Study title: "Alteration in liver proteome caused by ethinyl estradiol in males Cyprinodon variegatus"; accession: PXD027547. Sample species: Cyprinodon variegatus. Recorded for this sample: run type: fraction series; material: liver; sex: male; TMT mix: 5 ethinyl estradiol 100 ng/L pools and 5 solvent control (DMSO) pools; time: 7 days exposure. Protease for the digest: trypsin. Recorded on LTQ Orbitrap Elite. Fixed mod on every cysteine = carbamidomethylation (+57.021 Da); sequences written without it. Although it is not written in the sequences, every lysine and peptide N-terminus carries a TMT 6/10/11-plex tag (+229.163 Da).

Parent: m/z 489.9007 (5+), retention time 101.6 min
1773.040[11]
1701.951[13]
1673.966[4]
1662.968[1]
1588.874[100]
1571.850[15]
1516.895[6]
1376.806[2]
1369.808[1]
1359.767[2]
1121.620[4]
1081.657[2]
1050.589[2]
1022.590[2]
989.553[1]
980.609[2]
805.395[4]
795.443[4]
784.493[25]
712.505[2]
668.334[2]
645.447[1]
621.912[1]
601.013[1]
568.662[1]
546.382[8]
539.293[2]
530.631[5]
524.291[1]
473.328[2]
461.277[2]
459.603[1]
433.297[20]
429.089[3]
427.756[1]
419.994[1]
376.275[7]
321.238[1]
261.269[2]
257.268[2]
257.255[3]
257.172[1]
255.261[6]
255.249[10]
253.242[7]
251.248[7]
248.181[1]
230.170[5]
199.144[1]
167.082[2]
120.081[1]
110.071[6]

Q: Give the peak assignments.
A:
* 1588.87 = b(12)
* 784.49 = b(5)
* 433.30 = y(2)
* 1571.85 = b(12)-NH3
* 1701.95 = b(13)
* 546.38 = y(3)
* 376.28 = y(1)
* 110.07 = immonium H
* 230.17 = cleaved tag
* 1673.97 = a(13)
* 1121.62 = b(8)
* 1359.77 = b(10)-NH3
* 1376.81 = b(10)
* 1050.59 = b(7)
* 461.28 = b(6)++
* 1022.59 = a(7)
* 645.45 = y(4)
* 199.14 = internal VV
* 601.01 = b(14)+++
* 459.60 = b(10)+++

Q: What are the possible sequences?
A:
- RLAVDHEAVRPDLVVLGK, probability 99%

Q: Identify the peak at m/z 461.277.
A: The ion b(6)++ gives the peak at m/z 461.277; it corresponds to the first 6 residues (RLAVDH), charge 2+.

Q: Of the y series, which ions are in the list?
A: y1, y2, y3 and y4.

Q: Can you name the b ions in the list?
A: b5, b6, b7, b8, b10, b12, b13 and b14.